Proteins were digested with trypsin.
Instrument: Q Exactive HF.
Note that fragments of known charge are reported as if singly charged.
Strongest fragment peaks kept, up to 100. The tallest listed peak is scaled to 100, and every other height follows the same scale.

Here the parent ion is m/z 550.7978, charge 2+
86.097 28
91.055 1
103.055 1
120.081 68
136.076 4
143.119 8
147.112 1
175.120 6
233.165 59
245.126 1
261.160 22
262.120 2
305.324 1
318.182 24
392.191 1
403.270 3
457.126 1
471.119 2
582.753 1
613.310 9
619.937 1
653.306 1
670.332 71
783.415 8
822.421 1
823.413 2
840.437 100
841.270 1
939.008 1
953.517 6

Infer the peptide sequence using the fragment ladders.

The precursor at m/z 550.7978 with charge 2+ has a neutral mass of 1099.581 Da.

The y-ion series, read from the C-terminus, with a start of 19.018 (water plus a proton):
y1 175.120: +156.102 = R
y 613.310: +438.190 = a gap, not read here
y 670.332: +57.022 = G
y 783.415: +113.083 = L/I
y 840.437: +57.022 = G
y 953.517: +113.080 = L/I
What is left from the last y ion to MH+: 147.07 = F

Reading the b ions from the N-terminus, with a proton (1.007) as the start:
b2 261.160: +260.153 = possibly F + L/I
b3 318.182: +57.022 = G

Putting the steps together: FLGLG(438.190 Da)R. This is not a full sequence. L = Leu or Ile.

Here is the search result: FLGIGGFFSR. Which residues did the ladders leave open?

438.190 = GFFS (calculated 438.190)
Whole peptide: calculated 1099.581 Da, measured 1099.581.

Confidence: 0.99
Identified fragments:
ion	m/z
y8	840.437
y6	670.332
imm F	120.081
a2	233.165
imm L/I	86.097
b3	318.182
b2	261.160
y5	613.310
y7	783.415
y1	175.120
y9	953.517
internal GGF	262.120
y8-NH3	823.413
y8-H2O	822.421
y2-NH3	245.126
y3-NH3	392.191
y6-NH3	653.306